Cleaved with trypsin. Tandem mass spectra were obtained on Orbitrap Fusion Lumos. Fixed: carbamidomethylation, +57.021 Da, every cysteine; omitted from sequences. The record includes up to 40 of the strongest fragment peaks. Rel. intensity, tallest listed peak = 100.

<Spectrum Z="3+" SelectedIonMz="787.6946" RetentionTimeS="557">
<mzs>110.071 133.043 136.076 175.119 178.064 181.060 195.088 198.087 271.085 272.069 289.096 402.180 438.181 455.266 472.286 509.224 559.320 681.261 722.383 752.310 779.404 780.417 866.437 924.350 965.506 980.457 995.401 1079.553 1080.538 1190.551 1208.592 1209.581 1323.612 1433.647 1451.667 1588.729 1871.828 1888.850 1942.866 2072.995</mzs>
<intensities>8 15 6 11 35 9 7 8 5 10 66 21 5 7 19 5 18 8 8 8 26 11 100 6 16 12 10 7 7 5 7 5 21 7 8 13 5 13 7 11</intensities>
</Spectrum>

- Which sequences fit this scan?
  CQIAGWGHQDENVSGYSPSLR
Chance of being right: 99%
Close rivals: -

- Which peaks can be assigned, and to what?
  110.071,imm. H
133.043,a(1)
136.076,imm. Y
175.119,y(1)
195.088,internal GH
271.085,b(2)-H2O
272.069,b(2)-NH3
289.096,b(2)
402.180,b(3)
455.266,y(4)-NH3
472.286,y(4)
509.224,internal WGHQ
559.320,y(5)
722.383,y(6)
779.404,y(7)
866.437,y(8)
965.506,y(9)
980.457,y(18)^2+
1079.553,y(10)
1208.592,y(11)
1323.612,y(12)
1451.667,y(13)
1588.729,y(14)
1871.828,y(17)-NH3
1888.850,y(17)
1942.866,y(18)-NH3
2072.995,y(19)

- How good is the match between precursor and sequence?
  The theoretical value, m/z 787.6941, yields a relative error of +0.7 ppm.